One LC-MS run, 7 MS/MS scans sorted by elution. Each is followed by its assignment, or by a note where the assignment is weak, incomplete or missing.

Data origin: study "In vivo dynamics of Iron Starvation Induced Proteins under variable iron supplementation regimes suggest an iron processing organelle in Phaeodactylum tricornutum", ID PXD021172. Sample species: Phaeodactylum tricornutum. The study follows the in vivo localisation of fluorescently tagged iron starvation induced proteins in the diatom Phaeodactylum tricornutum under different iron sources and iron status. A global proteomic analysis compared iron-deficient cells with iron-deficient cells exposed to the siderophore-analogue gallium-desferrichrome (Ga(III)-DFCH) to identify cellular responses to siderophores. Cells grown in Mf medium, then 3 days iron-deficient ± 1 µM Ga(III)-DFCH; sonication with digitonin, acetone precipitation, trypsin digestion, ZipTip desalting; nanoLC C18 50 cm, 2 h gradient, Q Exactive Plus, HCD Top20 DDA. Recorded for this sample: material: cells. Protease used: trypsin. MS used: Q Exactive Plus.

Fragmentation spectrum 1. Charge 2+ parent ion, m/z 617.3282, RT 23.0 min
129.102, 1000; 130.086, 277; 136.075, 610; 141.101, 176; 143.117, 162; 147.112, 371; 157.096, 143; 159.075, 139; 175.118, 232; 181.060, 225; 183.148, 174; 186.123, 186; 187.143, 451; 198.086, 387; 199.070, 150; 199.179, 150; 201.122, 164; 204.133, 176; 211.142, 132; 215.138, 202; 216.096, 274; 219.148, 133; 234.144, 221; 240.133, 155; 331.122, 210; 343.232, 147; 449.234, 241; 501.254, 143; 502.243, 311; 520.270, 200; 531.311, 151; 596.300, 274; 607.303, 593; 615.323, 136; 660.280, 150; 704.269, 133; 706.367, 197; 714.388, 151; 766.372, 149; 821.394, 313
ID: unidentified

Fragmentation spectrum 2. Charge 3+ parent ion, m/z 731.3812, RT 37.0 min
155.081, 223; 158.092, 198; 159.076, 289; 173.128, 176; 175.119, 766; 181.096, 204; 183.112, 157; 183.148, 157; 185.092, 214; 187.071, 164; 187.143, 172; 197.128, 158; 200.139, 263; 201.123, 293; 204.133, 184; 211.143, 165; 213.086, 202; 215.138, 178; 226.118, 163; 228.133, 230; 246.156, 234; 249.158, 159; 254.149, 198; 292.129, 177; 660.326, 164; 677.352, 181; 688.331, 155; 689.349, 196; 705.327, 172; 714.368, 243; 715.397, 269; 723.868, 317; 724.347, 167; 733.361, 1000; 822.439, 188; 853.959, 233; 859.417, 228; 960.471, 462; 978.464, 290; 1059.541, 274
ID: no reliable match

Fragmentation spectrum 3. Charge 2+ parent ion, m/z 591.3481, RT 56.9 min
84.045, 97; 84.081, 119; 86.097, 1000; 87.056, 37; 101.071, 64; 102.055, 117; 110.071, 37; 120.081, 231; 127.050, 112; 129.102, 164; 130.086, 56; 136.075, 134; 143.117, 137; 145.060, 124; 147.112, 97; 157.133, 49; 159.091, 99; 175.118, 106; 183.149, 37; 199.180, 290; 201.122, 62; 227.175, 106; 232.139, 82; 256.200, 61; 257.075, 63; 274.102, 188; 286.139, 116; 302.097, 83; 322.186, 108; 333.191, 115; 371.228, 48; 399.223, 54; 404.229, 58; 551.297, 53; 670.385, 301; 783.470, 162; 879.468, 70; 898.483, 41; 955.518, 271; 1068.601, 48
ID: LAVDLMHVKR 75%
Peak annotations: y1 at 175.12 | y5 at 670.39 | y6 at 783.47 | y7 at 898.48 | y9 at 1068.60 | b4 at 399.22 | b8 at 879.47 | a2 at 157.13 | a3 at 256.20 | a4 at 371.23 | internal AVD at 286.14 | K-NH3 immonium at 84.08 | L/I immonium at 86.10 | H immonium at 110.07

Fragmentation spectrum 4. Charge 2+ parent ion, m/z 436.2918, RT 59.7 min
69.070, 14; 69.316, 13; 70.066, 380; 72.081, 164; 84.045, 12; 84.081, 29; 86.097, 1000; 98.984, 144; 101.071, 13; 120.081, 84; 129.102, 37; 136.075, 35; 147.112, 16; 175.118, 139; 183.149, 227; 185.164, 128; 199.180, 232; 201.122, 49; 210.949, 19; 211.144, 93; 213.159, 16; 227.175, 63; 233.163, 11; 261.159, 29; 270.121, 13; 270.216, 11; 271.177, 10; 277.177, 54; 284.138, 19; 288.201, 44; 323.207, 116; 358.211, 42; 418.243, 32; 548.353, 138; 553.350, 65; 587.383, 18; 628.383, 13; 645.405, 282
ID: ILPIFLR 55%
Peak annotations: y1 at 175.12 | y2 at 288.20 | y4 at 548.35 | y5 at 645.41 | y5^2+ at 323.21 | b2 at 227.18 | y2-NH3 at 271.18 | y3-NH3 at 418.24 | y5-NH3 at 628.38 | a2 at 199.18 | internal LP-CO at 183.15 | internal LP at 211.14 | internal IF-CO at 233.16 | internal IF at 261.16 | internal PIF at 358.21 | P immonium at 70.07 | L/I immonium at 86.10 | F immonium at 120.08

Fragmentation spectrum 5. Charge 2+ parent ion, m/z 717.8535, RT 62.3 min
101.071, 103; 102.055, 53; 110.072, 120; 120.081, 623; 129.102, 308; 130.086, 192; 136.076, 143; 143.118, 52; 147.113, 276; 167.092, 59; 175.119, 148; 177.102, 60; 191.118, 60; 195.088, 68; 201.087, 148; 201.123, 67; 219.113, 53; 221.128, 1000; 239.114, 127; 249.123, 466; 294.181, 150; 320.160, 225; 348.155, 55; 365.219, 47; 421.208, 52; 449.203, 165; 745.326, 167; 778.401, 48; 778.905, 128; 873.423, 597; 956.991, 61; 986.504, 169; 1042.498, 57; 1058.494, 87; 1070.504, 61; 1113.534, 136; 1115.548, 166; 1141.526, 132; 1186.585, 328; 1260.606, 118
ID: not identified

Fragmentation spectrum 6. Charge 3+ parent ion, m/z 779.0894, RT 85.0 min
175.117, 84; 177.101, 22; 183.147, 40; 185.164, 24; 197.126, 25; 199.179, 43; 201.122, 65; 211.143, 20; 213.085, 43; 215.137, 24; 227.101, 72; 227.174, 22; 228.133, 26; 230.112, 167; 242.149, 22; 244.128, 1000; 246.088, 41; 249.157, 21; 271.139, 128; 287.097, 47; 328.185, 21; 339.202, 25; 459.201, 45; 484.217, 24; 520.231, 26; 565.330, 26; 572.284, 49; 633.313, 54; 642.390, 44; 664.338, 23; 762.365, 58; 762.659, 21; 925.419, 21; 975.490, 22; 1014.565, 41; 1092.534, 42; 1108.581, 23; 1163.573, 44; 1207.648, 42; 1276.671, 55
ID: none found

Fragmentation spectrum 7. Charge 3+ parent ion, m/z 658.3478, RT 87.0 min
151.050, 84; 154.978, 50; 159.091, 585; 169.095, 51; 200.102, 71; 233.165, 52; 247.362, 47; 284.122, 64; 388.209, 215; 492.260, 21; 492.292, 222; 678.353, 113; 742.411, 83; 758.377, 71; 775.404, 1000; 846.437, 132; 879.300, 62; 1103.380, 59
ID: MARMATLLGFHTRNPTR 60%
Peak annotations: y13^2+ at 742.41 | b7 at 775.40 | b7-NH3 at 758.38